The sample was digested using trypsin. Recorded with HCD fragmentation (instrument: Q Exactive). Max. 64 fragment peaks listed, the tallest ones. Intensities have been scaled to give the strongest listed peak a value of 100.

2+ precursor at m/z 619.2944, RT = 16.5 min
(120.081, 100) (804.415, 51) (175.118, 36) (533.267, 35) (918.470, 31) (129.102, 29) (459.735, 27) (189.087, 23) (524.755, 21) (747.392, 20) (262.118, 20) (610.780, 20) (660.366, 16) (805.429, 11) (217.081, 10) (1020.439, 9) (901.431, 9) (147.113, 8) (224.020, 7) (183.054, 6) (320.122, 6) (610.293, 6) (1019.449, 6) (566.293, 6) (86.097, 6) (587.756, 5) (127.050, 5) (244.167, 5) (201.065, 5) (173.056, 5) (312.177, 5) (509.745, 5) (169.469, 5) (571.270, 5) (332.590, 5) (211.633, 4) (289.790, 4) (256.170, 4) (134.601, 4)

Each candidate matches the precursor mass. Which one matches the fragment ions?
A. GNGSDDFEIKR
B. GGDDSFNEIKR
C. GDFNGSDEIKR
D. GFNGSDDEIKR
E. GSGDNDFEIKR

C fits best. b and y ions that find a matching peak: 1 for A, 1 for B, 9 for C, 2 for D and 1 for E.

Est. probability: 99%
Annotated peaks: 86.10: imm(L/I), 120.08: imm(F), 173.06: b2, 175.12: y1, 262.12: int FN, 320.12: b3, 459.74: y8^2, 524.76: y9-NH3^2, 533.27: y9^2, 610.29: p-H2O^2, 610.78: p-NH3^2, 660.37: y5, 747.39: y6, 804.42: y7, 901.43: y8-NH3, 918.47: y8